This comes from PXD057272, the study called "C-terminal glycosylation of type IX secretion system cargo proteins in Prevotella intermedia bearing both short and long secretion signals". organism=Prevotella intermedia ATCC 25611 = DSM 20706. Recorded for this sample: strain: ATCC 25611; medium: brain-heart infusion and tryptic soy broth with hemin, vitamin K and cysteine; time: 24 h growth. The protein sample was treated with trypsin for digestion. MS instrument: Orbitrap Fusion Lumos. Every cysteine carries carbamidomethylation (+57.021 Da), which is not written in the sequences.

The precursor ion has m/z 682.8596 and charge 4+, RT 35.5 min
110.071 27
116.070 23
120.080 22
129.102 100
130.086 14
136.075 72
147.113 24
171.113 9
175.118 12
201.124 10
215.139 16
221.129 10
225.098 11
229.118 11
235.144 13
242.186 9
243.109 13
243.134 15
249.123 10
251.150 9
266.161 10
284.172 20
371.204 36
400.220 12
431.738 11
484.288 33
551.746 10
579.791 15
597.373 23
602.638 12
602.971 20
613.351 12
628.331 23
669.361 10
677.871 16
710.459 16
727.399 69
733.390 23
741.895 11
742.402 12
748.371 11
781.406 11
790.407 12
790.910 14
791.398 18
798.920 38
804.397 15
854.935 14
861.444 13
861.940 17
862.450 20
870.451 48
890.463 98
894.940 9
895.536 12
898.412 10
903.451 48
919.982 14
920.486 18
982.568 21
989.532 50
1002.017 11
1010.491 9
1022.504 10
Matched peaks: 147.113 [y1 +K], 284.172 [y2 +H], 371.204 [y3 +S], 484.288 [y4 +L], 597.373 [y5 +I], 710.459 [y6 +L], 895.536 [y8 +GQ], 982.568 [y9 +S], 613.351 [y11++ +DK], 677.871 [y12++ +E], 741.895 [y13++ +Q], 798.920 [y14++ +N], 870.451 [y15++ +E[+14.0157]], 919.982 [y16++ +V], 400.220 [b4], 628.331 [b6 +VE], 727.399 [b7 +V], 890.463 [b8 +Y], 989.532 [b9 +V], 861.444 [b23+++], 130.086 [y1-NH3], 266.161 [y2-H2O], 669.361 [y12-NH3++], 733.390 [y13-NH3++], 790.407 [y14-NH3++], 861.940 [y15-NH3++], 129.102 [a2], 201.124 [internal LS], 215.139 [internal VE[+14.0157]-CO], 225.098 [internal SH], 229.118 [internal VE], 243.109 [internal NQ], 243.134 [internal VE[+14.0157]], 110.071 [immonium H], 136.075 [immonium Y], 742.402 [y13++ 13C], 790.910 [y14-NH3++ 13C], 920.486 [y16++ 13C]
Rank 1: VGDKVEVYVE[+14.0157]NQEDKSGQLILSHK (90%)
Modified residues: methylation on E10; Chemical formula: C119H194N32O41; Error: +0.5 ppm; Explained intensity: 73%; Bonds covered: 17 of 23; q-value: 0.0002; Neutral mass: 2727.409 Da; Order not shown by the fragments: V1-K4, V5-E6, D14-K15, G17-Q18